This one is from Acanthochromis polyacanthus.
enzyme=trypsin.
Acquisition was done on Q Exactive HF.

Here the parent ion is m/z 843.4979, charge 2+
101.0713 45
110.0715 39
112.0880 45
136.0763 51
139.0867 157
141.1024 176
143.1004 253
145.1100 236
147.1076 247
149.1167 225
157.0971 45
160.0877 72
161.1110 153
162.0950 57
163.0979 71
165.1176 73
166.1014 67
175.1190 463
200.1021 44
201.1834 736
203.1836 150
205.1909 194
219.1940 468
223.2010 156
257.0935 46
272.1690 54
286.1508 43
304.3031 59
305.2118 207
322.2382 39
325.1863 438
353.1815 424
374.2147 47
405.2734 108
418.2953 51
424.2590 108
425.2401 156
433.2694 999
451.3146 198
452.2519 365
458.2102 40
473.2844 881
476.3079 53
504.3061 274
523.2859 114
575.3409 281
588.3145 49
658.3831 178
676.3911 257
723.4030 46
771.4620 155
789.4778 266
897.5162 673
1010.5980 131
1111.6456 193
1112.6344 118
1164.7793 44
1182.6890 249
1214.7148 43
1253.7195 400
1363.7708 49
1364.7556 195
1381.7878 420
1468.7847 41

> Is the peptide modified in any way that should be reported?
Yes: an iTRAQ 8-plex tag on the N-terminus.

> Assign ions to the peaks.
175.1190 y1+ +R
374.2147 y3+ +AQ
473.2844 y4+ +V
588.3145 y5+ +D
897.5162 y8+ +PVL
1010.5980 y9+ +I
1111.6456 y10+ +T
1182.6890 y11+ +A
1253.7195 y12+ +A
433.2694 b1+ +[iTRAQ8plex]-Q
504.3061 b2+ +A
575.3409 b3+ +A
676.3911 b4+ +T
789.4778 b5+ +I
286.1508 y2-NH3+
658.3831 b4-H2O+
771.4620 b5-H2O+
405.2734 a1+
476.3079 a2+
200.1021 AQ internal
425.2401 PVLD internal
101.0713 Q immonium
112.0880 R-NH3 immonium
305.2118 tag ion

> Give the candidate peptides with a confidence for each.
#1 [iTRAQ8plex]-QAATIPVLDVAQR	0.99

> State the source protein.
NADH dehydrogenase [ubiquinone] flavoprotein 2, mitochondrial (A0A3Q1G5B7), residues 71 to 83.

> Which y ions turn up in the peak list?
y1, y3, y4, y5, y8, y9, y10, y11 and y12.

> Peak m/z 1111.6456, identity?
m/z 1111.6456 is assigned as y10+, that is, the last 10 residues (TIPVLDVAQR), charge 1+.

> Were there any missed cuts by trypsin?
The peptide contains none.